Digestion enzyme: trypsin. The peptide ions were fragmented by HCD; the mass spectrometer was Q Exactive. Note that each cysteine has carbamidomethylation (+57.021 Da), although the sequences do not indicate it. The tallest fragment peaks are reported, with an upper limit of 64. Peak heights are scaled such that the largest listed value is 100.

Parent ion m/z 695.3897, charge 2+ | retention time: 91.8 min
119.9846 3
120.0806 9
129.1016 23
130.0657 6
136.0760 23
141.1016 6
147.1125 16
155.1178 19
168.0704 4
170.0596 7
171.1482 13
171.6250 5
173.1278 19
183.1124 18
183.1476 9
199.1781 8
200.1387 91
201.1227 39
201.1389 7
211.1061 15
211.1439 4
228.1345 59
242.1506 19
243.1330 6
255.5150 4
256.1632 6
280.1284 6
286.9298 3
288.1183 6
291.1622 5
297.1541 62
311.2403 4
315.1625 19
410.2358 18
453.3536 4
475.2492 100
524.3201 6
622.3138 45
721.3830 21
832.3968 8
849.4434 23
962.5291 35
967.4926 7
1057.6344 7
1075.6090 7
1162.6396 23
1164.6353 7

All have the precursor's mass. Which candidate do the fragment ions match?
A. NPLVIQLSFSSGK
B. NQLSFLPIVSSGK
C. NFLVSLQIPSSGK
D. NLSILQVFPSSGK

Select D (NLSILQVFPSSGK). Compare the matched b and y ions: 2 for A, 2 for B, 3 for C and 11 for D.

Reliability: secure, 99%
Peak assignments:
120.0806  F immonium
129.1016  y1-H2O
147.1125  y1
173.1278  int(LS-CO)
183.1124  int(LS-H2O)
200.1387  a2
201.1227  int(LS)
211.1061  b2-NH3
228.1345  b2
242.1506  int(LQ)
291.1622  y3
297.1541  b3-H2O
315.1625  b3
410.2358  b4-H2O
475.2492  y5
622.3138  y6
721.3830  y7
849.4434  y8
962.5291  y9
1075.6090  y10
1162.6396  y11